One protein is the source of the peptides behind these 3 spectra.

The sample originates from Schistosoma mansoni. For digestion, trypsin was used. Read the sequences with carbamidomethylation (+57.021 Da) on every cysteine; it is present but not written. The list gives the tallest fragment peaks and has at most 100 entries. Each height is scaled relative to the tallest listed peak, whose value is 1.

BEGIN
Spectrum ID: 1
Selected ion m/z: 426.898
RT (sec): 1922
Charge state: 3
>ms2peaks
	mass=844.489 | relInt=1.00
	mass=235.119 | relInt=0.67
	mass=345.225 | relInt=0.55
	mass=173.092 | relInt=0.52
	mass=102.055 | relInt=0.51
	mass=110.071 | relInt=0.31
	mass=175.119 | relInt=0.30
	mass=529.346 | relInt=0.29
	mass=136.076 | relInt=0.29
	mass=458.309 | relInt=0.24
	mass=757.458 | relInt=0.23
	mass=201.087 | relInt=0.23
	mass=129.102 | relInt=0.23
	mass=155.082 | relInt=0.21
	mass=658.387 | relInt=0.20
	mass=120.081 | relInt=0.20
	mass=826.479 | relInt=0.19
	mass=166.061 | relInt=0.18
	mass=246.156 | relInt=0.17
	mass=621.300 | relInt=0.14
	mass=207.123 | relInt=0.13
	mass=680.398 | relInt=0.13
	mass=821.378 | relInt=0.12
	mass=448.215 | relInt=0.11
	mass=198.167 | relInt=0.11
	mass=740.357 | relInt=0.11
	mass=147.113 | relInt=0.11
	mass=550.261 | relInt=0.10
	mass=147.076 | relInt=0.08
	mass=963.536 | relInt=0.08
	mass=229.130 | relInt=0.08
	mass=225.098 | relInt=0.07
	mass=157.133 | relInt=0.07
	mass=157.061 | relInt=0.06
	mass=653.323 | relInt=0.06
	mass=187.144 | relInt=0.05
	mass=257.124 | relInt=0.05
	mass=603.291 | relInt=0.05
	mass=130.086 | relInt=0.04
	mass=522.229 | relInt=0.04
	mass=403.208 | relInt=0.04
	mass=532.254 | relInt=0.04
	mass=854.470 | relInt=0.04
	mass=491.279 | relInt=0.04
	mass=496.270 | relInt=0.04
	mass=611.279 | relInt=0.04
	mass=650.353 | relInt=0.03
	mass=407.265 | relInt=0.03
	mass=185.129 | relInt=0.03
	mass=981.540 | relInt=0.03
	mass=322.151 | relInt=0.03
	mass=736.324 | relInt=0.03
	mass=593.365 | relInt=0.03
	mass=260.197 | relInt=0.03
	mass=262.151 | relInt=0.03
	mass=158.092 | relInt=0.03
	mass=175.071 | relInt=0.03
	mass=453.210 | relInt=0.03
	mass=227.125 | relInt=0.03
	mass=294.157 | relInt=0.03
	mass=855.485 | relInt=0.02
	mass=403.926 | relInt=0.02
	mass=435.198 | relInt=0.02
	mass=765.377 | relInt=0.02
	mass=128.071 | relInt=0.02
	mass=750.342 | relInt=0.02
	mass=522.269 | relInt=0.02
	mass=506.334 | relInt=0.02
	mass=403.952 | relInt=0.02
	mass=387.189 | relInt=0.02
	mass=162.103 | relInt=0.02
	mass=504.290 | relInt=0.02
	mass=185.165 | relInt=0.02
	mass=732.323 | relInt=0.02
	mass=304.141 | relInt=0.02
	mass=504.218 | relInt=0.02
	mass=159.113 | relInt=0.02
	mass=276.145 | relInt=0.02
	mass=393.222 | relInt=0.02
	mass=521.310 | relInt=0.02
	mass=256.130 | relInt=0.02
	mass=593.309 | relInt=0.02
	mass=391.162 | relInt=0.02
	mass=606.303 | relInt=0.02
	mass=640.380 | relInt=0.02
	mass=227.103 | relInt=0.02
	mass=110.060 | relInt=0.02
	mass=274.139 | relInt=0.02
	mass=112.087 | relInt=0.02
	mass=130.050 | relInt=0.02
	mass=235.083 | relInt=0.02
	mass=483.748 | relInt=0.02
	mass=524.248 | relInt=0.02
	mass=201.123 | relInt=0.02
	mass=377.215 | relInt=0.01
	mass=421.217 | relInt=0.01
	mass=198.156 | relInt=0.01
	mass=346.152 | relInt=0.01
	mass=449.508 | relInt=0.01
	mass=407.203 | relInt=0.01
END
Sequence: AEPHSVEAIVAR
Posterior probability: 99%
Annotation: 175.119 is y1 | 246.156 is y2 | 345.225 is y3 | 458.309 is y4 | 529.346 is y5 | 658.387 is y6 | 757.458 is y7 | 844.489 is y8 | 981.540 is y9 | 491.279 is y9 2+ | 201.087 is b2 | 435.198 is b4 | 522.229 is b5 | 621.300 is b6 | 750.342 is b7 | 821.378 is b8 | 158.092 is y1-NH3 | 229.130 is y2-NH3 | 640.380 is y6-H2O | 826.479 is y8-H2O | 963.536 is y9-H2O | 504.218 is b5-H2O | 603.291 is b6-H2O | 173.092 is a2 | 407.203 is a4 | 157.133 is internal AI-CO | 185.129 is internal AI | 207.123 is internal PH-CO | 225.098 is internal HS | 227.103 is internal EP | 235.119 is internal PH | 304.141 is internal PHS-H2O | 322.151 is internal PHS | 387.189 is internal SVEA | 421.217 is internal PHSV | 453.210 is internal HSVE | 550.261 is internal PHSVE | 102.055 is imm. E | 110.071 is imm. H | 112.087 is imm. R-NH3

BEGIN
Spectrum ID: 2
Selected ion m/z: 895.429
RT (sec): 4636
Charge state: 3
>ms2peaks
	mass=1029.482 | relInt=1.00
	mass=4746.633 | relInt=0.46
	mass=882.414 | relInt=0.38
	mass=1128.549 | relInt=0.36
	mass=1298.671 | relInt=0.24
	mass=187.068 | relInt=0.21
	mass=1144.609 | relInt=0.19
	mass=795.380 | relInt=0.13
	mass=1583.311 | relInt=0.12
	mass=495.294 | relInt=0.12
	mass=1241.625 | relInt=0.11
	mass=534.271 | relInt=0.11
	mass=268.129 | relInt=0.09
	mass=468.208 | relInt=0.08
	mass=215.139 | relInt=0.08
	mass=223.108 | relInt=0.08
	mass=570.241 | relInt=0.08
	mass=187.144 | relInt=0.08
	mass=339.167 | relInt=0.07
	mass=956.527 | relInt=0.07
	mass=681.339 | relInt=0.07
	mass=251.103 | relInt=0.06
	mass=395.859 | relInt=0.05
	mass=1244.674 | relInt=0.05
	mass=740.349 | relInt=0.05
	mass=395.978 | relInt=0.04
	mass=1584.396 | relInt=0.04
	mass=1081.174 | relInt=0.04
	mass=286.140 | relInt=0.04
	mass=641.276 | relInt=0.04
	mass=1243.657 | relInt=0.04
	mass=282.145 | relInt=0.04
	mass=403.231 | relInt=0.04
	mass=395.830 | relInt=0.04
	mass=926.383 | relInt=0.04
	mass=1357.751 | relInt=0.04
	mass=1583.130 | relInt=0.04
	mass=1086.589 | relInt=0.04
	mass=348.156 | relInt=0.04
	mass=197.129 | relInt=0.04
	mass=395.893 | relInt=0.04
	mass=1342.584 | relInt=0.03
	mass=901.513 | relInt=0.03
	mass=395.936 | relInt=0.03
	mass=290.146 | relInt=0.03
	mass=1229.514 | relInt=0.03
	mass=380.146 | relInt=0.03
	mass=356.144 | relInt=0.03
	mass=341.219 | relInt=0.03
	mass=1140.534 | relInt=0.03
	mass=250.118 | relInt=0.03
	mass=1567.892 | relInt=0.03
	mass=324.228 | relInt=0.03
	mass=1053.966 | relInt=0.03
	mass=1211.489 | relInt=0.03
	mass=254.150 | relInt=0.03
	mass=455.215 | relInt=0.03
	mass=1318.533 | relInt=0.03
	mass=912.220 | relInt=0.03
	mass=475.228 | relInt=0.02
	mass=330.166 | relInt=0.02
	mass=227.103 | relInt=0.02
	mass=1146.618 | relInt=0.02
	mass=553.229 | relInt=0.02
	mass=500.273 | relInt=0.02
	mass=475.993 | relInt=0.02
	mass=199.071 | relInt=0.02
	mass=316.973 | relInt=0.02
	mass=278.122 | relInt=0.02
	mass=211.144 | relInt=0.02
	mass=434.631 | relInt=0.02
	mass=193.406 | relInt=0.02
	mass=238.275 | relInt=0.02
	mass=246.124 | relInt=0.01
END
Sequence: LTPSTPEEVDASSELVFSNFMIDR
Posterior probability: 99%
Annotation: 290.146 is y2 | 403.231 is y3 | 534.271 is y4 | 681.339 is y5 | 795.380 is y6 | 882.414 is y7 | 1029.482 is y8 | 1128.549 is y9 | 1241.625 is y10 | 215.139 is b2 | 500.273 is b5 | 1140.534 is b11 | 197.129 is b2-H2O | 187.144 is a2 | 227.103 is internal PE | 268.129 is internal TPS-H2O | 286.140 is internal TPS | 330.166 is internal SEL | 356.144 is internal PEE | 455.215 is internal PEEV | 570.241 is internal PEEVD | 641.276 is internal PSTPEE

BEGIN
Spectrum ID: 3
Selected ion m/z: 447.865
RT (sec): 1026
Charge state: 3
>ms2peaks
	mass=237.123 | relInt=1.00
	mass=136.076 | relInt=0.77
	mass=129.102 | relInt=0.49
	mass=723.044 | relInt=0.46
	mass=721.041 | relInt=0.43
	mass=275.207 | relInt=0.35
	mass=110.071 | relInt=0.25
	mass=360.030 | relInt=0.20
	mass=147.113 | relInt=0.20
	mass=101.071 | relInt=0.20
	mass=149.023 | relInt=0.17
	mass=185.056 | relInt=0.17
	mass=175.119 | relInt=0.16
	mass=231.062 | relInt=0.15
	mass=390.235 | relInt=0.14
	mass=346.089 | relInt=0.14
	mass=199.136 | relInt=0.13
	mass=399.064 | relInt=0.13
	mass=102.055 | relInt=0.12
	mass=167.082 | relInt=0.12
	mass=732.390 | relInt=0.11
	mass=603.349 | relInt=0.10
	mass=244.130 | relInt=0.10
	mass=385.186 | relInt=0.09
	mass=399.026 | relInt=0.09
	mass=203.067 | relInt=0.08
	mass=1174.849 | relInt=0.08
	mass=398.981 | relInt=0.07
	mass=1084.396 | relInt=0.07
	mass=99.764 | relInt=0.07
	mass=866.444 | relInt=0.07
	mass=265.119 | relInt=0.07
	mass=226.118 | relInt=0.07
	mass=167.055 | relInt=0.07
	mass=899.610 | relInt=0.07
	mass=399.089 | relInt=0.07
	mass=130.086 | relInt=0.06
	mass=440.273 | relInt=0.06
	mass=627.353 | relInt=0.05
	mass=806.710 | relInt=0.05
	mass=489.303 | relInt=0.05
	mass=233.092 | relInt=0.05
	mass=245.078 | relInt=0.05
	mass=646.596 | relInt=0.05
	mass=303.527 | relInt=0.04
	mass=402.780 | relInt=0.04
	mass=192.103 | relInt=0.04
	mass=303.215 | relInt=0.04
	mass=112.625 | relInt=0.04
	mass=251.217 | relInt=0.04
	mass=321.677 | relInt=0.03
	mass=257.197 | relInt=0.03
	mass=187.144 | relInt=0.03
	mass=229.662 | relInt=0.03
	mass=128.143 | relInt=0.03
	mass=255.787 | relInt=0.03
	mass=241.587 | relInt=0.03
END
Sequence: TYDDDENVDKK
Posterior probability: 99%
Annotation: 147.113 is y1 | 275.207 is y2 | 390.235 is y3 | 489.303 is y4 | 603.349 is y5 | 732.390 is y6 | 265.119 is b2 | 129.102 is y1-H2O | 130.086 is y1-NH3 | 257.197 is y2-H2O | 237.123 is a2 | 346.089 is internal DDD | 102.055 is imm. E | 136.076 is imm. Y

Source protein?
BCL domain-containing protein (A0A5K4EZG3).

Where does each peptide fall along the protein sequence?
LTPSTPEEVDASSELVFSNFMIDR (474-497), AEPHSVEAIVAR (546-557), TYDDDENVDKK (669-679).

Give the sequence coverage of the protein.
6% of the sequence (47 out of 741 residues).